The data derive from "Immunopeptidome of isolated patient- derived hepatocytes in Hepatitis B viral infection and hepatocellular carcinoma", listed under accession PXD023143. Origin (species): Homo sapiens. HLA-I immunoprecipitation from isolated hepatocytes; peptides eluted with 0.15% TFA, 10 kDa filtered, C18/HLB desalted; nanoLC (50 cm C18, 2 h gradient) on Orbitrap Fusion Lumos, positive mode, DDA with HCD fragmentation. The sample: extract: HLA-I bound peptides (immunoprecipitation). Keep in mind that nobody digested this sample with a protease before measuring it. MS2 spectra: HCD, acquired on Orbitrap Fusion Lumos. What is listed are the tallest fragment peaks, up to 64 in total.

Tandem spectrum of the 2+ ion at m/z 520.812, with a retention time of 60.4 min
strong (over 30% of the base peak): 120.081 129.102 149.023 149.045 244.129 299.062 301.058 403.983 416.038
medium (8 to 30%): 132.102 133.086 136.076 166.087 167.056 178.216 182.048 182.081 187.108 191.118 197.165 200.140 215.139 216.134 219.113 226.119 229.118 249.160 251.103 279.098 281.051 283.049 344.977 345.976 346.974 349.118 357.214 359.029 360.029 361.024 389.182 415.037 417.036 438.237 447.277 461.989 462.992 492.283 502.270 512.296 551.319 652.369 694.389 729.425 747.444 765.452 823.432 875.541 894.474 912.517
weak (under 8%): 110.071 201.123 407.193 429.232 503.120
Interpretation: KFLTLGSKF
Certainty: 0.99
Modified residues: none; Share of listed intensity explained: 18%; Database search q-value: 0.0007; Order not fixed by the main ion series: G6-S7
Fragment annotation:
120.081 → immonium F
166.087 → y1
438.237 → y4
512.296 → prec-NH3^2+
551.319 → y5
652.369 → y6
729.425 → b7-H2O
747.444 → b7
765.452 → y7
875.541 → b8
912.517 → y8